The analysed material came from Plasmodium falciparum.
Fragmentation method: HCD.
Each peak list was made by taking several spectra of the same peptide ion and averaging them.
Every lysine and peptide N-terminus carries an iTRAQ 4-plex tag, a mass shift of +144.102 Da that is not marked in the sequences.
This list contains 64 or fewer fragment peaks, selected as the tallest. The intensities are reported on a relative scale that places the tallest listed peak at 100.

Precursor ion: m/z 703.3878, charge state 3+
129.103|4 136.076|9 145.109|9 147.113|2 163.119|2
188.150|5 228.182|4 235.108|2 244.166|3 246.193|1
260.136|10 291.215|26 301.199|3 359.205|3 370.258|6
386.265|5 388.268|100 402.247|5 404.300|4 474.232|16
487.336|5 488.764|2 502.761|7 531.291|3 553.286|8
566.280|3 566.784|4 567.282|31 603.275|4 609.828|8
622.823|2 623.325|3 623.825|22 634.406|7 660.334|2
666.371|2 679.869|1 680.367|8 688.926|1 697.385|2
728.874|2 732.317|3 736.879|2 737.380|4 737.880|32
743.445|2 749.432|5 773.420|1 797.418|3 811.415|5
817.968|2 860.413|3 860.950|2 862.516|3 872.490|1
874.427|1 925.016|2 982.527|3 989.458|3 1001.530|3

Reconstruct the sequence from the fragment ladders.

Neutral precursor mass: 2107.142 Da, from m/z 703.3878 at charge 3+.

y-ion series, C-terminus onward, starting at 19.018 (water plus a proton):
y1 291.215: +272.197 = K(+144.10)
y2 388.268: +97.053 = P
y3 487.336: +99.068 = V
y4 634.406: +147.070 = F
y5 749.432: +115.026 = D
y6 862.516: +113.084 = L/I
Gap from the last y ion to MH+: 1245.63 = residues left unassigned

The b ladder begins at 1.007 (a proton) and is read from the N-terminus:
b1 260.136: +259.129 = D with the terminal +144.10
b2 359.205: +99.069 = V
b3 474.232: +115.027 = D
b4 603.275: +129.043 = E
b5 732.317: +129.042 = E

Joining the ladders at b 732.317 and y 862.516: 514.32 = residues left unassigned

Reading, N- to C-terminus: DVDEE{514.32}LDFVPK (unresolved stretches are given as masses). Mass does not tell L from I, so L stands for either.

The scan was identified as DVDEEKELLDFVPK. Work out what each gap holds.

The gap of 514.32 is K[+144.1021]EL, calculated 514.324.
Total: 2107.141 Da calculated, 2107.142 Da from the precursor.

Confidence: 99%
Peak identities: {"291.215": "y1", "388.268": "y2", "487.336": "y3", "634.406": "y4", "749.432": "y5", "862.516": "y6", "688.926": "y9²⁺", "817.968": "y11²⁺", "925.016": "y13²⁺", "260.136": "b1", "359.205": "b2", "474.232": "b3", "603.275": "b4", "732.317": "b5", "502.761": "b6²⁺", "567.282": "b7²⁺", "623.825": "b8²⁺", "680.367": "b9²⁺", "737.880": "b10²⁺", "811.415": "b11²⁺", "860.950": "b12²⁺", "370.258": "y2-H2O", "728.874": "b10-H2O²⁺", "697.385": "precursor-H2O³⁺", "402.247": "EK internal", "531.291": "EEK internal", "660.334": "EEKE internal", "145.109": "cleaved tag"}